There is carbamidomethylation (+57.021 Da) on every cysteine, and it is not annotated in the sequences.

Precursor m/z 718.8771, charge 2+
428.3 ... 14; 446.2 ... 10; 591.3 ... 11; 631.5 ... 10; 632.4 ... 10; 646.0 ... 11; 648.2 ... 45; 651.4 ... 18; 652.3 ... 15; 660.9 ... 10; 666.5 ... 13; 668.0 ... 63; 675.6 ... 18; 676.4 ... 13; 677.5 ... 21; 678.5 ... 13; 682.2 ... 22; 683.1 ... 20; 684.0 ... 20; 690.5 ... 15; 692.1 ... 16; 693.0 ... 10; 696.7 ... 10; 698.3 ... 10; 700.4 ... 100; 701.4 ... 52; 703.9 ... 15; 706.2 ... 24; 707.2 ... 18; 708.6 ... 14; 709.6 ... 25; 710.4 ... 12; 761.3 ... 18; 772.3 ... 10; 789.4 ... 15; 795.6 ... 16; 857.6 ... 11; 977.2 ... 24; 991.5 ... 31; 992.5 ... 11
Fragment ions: y5 = 591.3 | y6 = 648.2 | y7 = 761.3 | y9 = 991.5 | b4 = 446.2 | b7 = 789.4 | b4-H2O = 428.3 | b7-NH3 = 772.3 | y9 isotope = 992.5
Ranked matches:
  TNMVMVLGEITTK | 90%
Formula: C61H109N15O20S2 | Calculated mass: 1435.7415 Da | Matched intensity: 20% | Bond coverage: 4 of 12 | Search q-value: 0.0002 | Precursor neutral mass: 1435.740 Da | Stretches of unproven order: T1-V4, M5-V6, E9-K13

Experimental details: Proteolysis was carried out with trypsin. MS2 fragmentation method: CID. The fragment scans are low resolution (about ±0.5 m/z).